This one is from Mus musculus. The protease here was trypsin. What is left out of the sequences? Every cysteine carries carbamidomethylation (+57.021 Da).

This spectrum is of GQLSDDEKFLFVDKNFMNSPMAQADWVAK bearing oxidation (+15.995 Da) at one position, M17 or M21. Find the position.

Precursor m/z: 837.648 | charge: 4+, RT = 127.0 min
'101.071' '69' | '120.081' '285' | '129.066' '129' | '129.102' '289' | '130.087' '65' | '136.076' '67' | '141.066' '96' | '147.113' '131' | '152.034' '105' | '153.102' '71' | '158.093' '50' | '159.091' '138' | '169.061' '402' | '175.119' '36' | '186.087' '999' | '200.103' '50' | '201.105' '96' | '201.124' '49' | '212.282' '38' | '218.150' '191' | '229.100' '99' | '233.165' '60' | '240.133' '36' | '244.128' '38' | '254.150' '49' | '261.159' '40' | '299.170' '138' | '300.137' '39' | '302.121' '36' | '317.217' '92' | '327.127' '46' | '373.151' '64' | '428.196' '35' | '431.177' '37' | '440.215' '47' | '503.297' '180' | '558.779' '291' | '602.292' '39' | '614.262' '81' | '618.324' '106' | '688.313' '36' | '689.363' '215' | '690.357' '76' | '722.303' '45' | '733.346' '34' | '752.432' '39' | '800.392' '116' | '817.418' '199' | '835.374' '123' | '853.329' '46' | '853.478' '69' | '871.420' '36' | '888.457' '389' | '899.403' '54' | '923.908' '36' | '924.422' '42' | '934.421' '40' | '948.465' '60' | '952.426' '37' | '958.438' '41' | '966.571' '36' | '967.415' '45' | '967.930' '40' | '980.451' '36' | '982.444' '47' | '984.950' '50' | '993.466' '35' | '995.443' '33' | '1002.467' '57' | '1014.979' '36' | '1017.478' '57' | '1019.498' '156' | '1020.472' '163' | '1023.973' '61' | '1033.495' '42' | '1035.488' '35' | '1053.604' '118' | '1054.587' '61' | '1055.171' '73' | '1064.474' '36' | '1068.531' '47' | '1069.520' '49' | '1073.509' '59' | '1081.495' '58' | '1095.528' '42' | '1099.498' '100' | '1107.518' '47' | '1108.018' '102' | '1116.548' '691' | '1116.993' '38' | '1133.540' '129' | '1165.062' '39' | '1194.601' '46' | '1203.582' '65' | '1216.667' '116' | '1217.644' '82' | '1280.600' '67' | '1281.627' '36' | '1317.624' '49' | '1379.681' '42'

The site is M17, that is, GQLSDDEKFLFVDKNFM[Oxidation]NSPMAQADWVAK. There is a fit between y10^2+ at 558.779, y9 at 1019.498 and y10 at 1116.548 and M17, and none between y10^2+ at 558.779, y9 at 1019.498 and y10 at 1116.548 and M21.

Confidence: confident
Marked peaks:
101.071	immonium Q
120.081	immonium F
129.102	y1-H2O
130.087	y1-NH3
147.113	y1
158.093	a2
159.091	immonium W
169.061	b2-NH3
186.087	b2
200.103	AQ internal
201.105	PM-CO internal
201.124	y2-NH3
218.150	y2
229.100	PM internal
233.165	FL-CO internal
244.128	DK internal
261.159	FL internal
299.170	b3
300.137	PMA internal
317.217	y3
373.151	ADW internal
428.196	b8-H2O^2+
431.177	LSDD internal
503.297	y4
558.779	y10^2+
602.292	y11^2+
614.262	PMAQAD internal
618.324	y5
689.363	y6
800.392	y7-NH3
817.418	y7
888.457	y8
984.950	y17^2+
1019.498	y9
1020.472	b9
1099.498	y19-NH3^2+
1107.518	b19-H2O^2+
1108.018	y19^2+
1116.548	y10
1133.540	b10
1203.582	y11
1317.624	y12
1379.681	b12